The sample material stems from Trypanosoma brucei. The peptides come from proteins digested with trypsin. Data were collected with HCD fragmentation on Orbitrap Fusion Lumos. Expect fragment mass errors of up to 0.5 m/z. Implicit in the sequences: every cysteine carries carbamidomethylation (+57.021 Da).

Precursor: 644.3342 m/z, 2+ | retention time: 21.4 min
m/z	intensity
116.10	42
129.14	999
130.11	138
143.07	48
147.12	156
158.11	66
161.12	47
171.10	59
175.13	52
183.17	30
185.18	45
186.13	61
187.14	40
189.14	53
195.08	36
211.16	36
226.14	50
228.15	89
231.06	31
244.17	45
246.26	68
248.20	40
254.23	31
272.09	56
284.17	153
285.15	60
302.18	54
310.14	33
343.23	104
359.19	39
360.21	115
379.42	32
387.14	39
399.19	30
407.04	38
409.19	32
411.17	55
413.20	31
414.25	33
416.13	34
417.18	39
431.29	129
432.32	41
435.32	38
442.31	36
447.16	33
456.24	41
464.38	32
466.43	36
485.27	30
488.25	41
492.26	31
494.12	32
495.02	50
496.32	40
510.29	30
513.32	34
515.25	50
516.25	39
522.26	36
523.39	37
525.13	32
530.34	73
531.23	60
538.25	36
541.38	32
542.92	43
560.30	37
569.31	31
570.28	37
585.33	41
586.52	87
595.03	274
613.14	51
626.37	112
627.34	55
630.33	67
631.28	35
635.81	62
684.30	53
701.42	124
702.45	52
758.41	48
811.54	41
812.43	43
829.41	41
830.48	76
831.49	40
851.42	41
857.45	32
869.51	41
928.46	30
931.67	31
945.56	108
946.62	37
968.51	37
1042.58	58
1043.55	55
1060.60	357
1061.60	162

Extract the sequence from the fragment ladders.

The precursor at m/z 644.3342, charge 2+, has a neutral mass of 1286.654 Da.

Reading the y ions from the C-terminus, with water plus a proton (19.018) as the start:
y1 147.12: +128.10 = K/Q
y2 246.26: +99.14 = V
y3 360.21: +113.95 = N
y4 431.29: +71.08 = A
y5 530.34: +99.05 = V
y7 701.42: +171.08 = tentatively G + N, order unknown
y8 830.48: +129.06 = E
y9 945.56: +115.08 = D
y10 1060.60: +115.04 = D
Delta mass, final y ion to intact peptide (MH+): 227.06 = tentatively A + R, or K/Q + V, or L/I + N, order unknown

Start at 1.007 (a proton) and follow the b series from the N-terminus:
b2 228.15: +227.14 = tentatively A + R, or K/Q + V, or L/I + N, order unknown
b3 343.23: +115.08 = D
b 758.41: +415.18 = unidentified residues
b 857.45: +99.04 = V

Together the steps give [gap 227.14]DDE[gap 171.08]VANV(K/Q), with each open stretch written as its mass.

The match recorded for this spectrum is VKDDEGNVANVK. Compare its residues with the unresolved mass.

VK weighs 227.163, for the gap of 227.14.
GN weighs 171.064, for the gap of 171.08.
Calculated mass 1286.647 Da; observed 1286.654 Da.

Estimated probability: 99%
Ion assignments: [(147.12, "y1"), (246.26, "y2"), (360.21, "y3"), (431.29, "y4"), (530.34, "y5"), (701.42, "y7"), (830.48, "y8"), (945.56, "y9"), (1060.60, "y10"), (595.03, "y11²⁺"), (228.15, "b2"), (343.23, "b3"), (758.41, "b7"), (857.45, "b8"), (129.14, "y1-H2O"), (414.25, "y4-NH3"), (812.43, "y8-H2O"), (211.16, "b2-NH3"), (569.31, "b5-H2O"), (570.28, "b5-NH3"), (626.37, "b6-H2O or y6-H2O"), (432.32, "y4 isotope"), (702.45, "y7 isotope"), (831.49, "y8 isotope"), (946.62, "y9 isotope"), (1061.60, "y10 isotope")]